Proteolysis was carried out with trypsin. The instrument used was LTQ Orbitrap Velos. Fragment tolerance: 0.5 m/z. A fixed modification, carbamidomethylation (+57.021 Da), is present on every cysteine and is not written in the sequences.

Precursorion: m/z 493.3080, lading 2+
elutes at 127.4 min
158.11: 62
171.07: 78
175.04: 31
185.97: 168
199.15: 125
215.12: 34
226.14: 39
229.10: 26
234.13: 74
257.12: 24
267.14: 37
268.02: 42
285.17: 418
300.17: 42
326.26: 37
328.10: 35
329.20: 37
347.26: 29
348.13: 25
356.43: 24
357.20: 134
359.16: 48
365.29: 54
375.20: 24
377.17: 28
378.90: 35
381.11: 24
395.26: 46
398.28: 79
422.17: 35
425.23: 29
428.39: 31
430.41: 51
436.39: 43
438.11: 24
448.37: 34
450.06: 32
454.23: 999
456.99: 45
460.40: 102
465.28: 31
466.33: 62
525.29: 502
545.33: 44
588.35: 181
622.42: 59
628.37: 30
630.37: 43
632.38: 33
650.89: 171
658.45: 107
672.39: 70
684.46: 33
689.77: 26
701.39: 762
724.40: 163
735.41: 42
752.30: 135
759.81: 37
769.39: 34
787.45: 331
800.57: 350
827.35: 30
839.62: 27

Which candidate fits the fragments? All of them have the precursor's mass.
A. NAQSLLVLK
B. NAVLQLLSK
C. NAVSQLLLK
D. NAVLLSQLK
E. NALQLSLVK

Answer: B
b and y ions that find a matching peak: 6 for A, 12 for B, 6 for C, 8 for D and 5 for E.

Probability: 99%
Fragment assignments: 701.39 (y6), 285.17 (b3), 800.57 (y7), 588.35 (y5), 185.97 (b2), 724.40 (a7), 752.30 (b7), 460.40 (y4), 398.28 (b4), 234.13 (y2), 158.11 (a2), 622.42 (b6-NH3), 268.02 (b3-NH3), 735.41 (b7-NH3), 329.20 (y3-H2O), 267.14 (b3-H2O), 684.46 (y6-NH3), 347.26 (y3), 839.62 (b8), 381.11 (b4-NH3), 257.12 (a3)